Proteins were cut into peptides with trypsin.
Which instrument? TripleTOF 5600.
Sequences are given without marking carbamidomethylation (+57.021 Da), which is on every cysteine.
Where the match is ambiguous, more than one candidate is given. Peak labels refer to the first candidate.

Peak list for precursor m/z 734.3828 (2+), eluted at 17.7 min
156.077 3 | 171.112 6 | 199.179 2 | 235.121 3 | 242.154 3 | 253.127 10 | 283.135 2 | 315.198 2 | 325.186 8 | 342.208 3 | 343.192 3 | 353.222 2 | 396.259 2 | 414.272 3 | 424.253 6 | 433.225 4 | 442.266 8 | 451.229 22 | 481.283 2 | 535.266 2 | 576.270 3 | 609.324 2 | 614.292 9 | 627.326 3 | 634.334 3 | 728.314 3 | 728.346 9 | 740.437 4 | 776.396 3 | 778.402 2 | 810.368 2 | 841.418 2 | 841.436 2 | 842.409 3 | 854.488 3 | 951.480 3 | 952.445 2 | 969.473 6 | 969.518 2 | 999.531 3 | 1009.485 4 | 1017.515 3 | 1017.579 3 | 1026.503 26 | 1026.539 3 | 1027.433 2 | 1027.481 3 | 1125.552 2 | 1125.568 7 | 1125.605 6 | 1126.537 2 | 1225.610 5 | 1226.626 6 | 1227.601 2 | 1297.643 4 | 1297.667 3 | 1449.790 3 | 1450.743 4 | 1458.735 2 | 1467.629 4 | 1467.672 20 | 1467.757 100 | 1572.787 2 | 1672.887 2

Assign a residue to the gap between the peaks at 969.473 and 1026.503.
Observed difference: 57.030. Matching residue: glycine (G). Residue mass: 57.021.

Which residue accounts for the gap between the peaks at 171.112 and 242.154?
Difference 71.042, in line with alanine (A) (residue mass 71.037).

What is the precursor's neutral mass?
It is 1466.751 Da, since (m/z − 1.00728) × 2 gives that value.

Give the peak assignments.
156.077 is y1 +H; 253.127 is y2 +P; 451.229 is y4 +PT; 614.292 is y5 +Y; 728.346 is y6 +N; 841.418 is y7 +L; 969.473 is y8 +Q; 1026.503 is y9 +G; 1125.568 is y10 +V; 1226.626 is y11 +T; 1297.643 is y12 +A; 171.112 is b2 +VA; 242.154 is b3 +A; 343.192 is b4 +T; 442.266 is b5 +V; 627.326 is b7 +GQ; 740.437 is b8 +L; 854.488 is b9 +N; 1017.515 is b10 +Y; 235.121 is y2-H2O; 433.225 is y4-H2O; 951.480 is y8-H2O; 952.445 is y8-NH3; 1009.485 is y9-NH3; 325.186 is b4-H2O; 424.253 is b5-H2O; 481.283 is b6-H2O; 609.324 is b7-H2O; 999.531 is b10-H2O; 315.198 is a4; 414.272 is a5; 1467.757 is prec

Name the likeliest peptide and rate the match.
VAATVGQLNYPTPH - 0.99